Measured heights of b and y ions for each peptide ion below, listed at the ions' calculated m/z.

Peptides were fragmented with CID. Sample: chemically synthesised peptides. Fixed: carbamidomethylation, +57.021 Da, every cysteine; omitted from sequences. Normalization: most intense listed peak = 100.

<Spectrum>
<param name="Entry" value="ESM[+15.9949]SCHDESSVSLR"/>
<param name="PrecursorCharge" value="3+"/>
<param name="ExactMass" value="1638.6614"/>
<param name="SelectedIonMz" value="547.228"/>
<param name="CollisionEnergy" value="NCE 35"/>
<mz_values>175.119 188.121 217.082 237.655 281.171 288.203 324.687 364.117 374.623 375.235 389.209 432.137 446.722 451.149 474.303 496.658 515.252 561.336 583.690 595.267 633.224 638.783 648.367 712.301 733.282 748.239 755.817 777.410 863.266 892.437 992.308 1029.496 1079.340 1166.372</mz_values>
<intensity_values>9 1 5 6 6 13 12 3 4 100 10 16 6 6 75 13 51 50 5 37 22 52 40 17 6 4 6 5 4 2 1 1 1 1</intensity_values>
<ion>"y1" "y3++" "b2" "y4++" "y5++" "y2" "y6++" "b3" "b6++" "y3" "y7++" "b7++" "y8++" "b4" "y4" "b8++" "y9++" "y5" "b10++" "y10++" "b11++" "y11++" "y6" "y12++" "b13++" "b6" "y13++" "y7" "b7" "y8" "b8" "y9" "b9" "b10"</ion>
</Spectrum>

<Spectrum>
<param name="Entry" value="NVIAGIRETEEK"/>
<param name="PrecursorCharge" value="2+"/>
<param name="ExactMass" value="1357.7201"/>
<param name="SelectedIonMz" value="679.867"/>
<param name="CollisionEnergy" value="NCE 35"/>
<mz_values>214.119 276.155 327.203 396.198 398.240 405.198 427.248 455.261 481.251 506.246 516.770 542.293 568.345 573.312 606.815 635.288 724.446 791.389 853.489 904.473 954.537 961.495 1032.532 1083.579 1145.616 1212.622</mz_values>
<intensity_values>11 19 26 2 4 5 2 6 4 18 14 3 6 100 8 9 6 21 19 14 13 48 79 45 43 37</intensity_values>
<ion>"b2" "y2" "b3" "y6++" "b4" "y3" "b8++" "b5" "y8++" "y4" "y9++" "b10++" "b6" "y10++" "b11++" "y5" "b7" "y6" "b8" "y7" "b9" "y8" "y9" "b10" "y10" "b11"</ion>
</Spectrum>

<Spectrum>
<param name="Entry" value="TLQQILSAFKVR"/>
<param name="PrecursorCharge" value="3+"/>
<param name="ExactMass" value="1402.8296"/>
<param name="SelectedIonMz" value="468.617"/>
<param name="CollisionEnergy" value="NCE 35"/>
<mz_values>175.119 215.139 274.187 275.179 310.698 343.198 354.214 402.282 410.756 471.256 531.327 549.351 584.340 595.356 620.388 651.898 697.424 707.420 784.456 820.504 855.493 933.588 1002.562 1061.647</mz_values>
<intensity_values>1 7 1 1 1 1 4 1 4 1 14 1 1 100 1 2 1 1 1 1 1 1 1 1</intensity_values>
<ion>"y1" "b2" "y2" "y4++" "y5++" "b3" "y6++" "y3" "y7++" "b4" "y9++" "y4" "b5" "y10++" "y5" "y11++" "b6" "y6" "b7" "y7" "b8" "y8" "b9" "y9"</ion>
</Spectrum>

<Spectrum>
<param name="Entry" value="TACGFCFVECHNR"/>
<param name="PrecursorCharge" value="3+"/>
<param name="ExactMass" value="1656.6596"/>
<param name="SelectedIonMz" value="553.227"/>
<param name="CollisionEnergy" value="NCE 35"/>
<mz_values>173.092 175.119 289.162 293.629 333.123 358.151 390.144 407.685 426.221 481.219 537.213 561.234 586.251 634.769 663.279 685.260 697.243 715.294 742.281 743.295 778.813 814.362 844.312 943.380 961.431 1072.423</mz_values>
<intensity_values>4 1 1 1 1 1 1 1 1 1 1 1 1 4 34 1 1 2 1 100 3 1 1 1 1 1</intensity_values>
<ion>"b2" "y1" "y2" "y4++" "b3" "y5++" "b4" "y6++" "y3" "y7++" "b5" "y8++" "y4" "y9++" "y10++" "b11++" "b6" "y5" "b12++" "y11++" "y12++" "y6" "b7" "b8" "y7" "b9"</ion>
</Spectrum>

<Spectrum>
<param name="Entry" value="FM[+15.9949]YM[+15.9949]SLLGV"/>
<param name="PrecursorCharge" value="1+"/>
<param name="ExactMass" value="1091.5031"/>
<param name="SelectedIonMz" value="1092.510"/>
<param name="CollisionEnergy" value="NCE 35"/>
<mz_values>401.276 458.174 488.308 605.210 635.343 692.242 798.407 805.326 918.410 945.442 975.431</mz_values>
<intensity_values>1 7 1 10 2 5 7 38 100 1 29</intensity_values>
<ion>"y4" "b3" "y5" "b4" "y6" "b5" "y7" "b6" "b7" "y8" "b8"</ion>
</Spectrum>

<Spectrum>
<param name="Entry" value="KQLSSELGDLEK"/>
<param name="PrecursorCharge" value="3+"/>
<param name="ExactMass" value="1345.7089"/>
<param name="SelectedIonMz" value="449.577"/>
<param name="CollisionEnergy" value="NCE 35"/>
<mz_values>129.084 147.113 195.123 229.142 252.637 257.161 276.155 281.148 337.179 337.690 370.245 389.239 393.721 402.211 422.232 457.277 479.746 489.243 504.266 536.288 544.309 545.785 561.288 600.809 609.814 673.352 674.372 786.436 803.415 843.457 890.447 958.484 1071.568</mz_values>
<intensity_values>2 2 1 2 1 1 3 2 43 43 11 3 48 5 21 4 3 4 8 4 9 9 100 9 18 54 43 2 1 1 1 1 1</intensity_values>
<ion>"b2++" "y1" "y3++" "b4++" "y4++" "b2" "y2" "y5++" "b6++" "y6++" "b3" "y3" "b7++" "y7++" "b8++" "b4" "b9++" "y9++" "y4" "b10++" "b5" "y10++" "y5" "b11++" "y11++" "b6" "y6" "b7" "y7" "b8" "y8" "b9" "b10"</ion>
</Spectrum>

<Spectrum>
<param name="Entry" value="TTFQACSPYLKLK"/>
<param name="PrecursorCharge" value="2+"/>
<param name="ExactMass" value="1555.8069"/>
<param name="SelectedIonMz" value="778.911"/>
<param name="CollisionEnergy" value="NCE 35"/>
<mz_values>260.197 350.171 381.250 388.292 478.230 501.376 540.299 549.267 604.329 649.316 664.439 677.863 705.858 709.297 728.387 761.492 796.329 848.524 893.382 1008.555 1056.446 1079.592 1169.530 1207.650 1297.625 1354.719 1410.709 1455.766</mz_values>
<intensity_values>8 1 3 9 4 7 5 6 12 11 7 53 11 3 11 100 1 25 1 38 3 36 7 7 7 4 10 1</intensity_values>
<ion>"y2" "b3" "y6++" "y3" "b4" "y4" "y9++" "b5" "y10++" "b11++" "y5" "y11++" "b12++" "b6" "y12++" "y6" "b7" "y7" "b8" "y8" "b9" "y9" "b10" "y10" "b11" "y11" "b12" "y12"</ion>
</Spectrum>

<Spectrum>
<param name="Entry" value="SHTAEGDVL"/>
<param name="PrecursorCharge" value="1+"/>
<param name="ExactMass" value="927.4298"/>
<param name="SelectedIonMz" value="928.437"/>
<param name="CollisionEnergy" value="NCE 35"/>
<mz_values>326.146 346.197 397.183 403.219 526.226 532.261 583.247 603.298 698.274 704.346 797.342 841.405</mz_values>
<intensity_values>3 1 2 1 10 1 3 4 32 6 100 1</intensity_values>
<ion>"b3" "y3" "b4" "y4" "b5" "y5" "b6" "y6" "b7" "y7" "b8" "y8"</ion>
</Spectrum>

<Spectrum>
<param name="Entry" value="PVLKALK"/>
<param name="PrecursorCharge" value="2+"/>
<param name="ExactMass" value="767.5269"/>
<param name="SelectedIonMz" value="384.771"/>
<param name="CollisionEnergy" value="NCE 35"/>
<mz_values>147.113 197.128 230.168 255.176 260.197 286.710 310.213 331.234 336.244 438.307 459.329 509.345 572.413 622.429 671.481</mz_values>
<intensity_values>16 7 1 1 100 1 2 1 1 1 2 39 17 15 4</intensity_values>
<ion>"y1" "b2" "y4++" "b5++" "y2" "y5++" "b3" "y3" "y6++" "b4" "y4" "b5" "y5" "b6" "y6"</ion>
</Spectrum>

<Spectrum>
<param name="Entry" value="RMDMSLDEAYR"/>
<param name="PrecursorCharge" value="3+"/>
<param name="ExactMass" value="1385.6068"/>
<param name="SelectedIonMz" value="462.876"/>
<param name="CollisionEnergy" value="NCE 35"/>
<mz_values>175.119 202.092 205.113 267.612 269.635 288.149 311.128 327.148 338.182 367.670 383.690 403.176 409.219 425.183 427.206 489.705 492.726 525.223 534.216 538.262 550.240 606.755 621.248 653.289 734.332 766.373 849.359 853.405 978.402 984.445 1049.439</mz_values>
<intensity_values>87 1 1 1 7 12 13 61 45 41 37 9 59 56 18 46 4 50 13 48 3 12 59 100 42 7 9 1 1 1 1</intensity_values>
<ion>"y1" "b3++" "y3++" "b4++" "y4++" "b2" "b5++" "y5++" "y2" "b6++" "y6++" "b3" "y3" "b7++" "y7++" "b8++" "y8++" "b9++" "b4" "y4" "y9++" "b10++" "b5" "y5" "b6" "y6" "b7" "y7" "b8" "y8" "b9"</ion>
</Spectrum>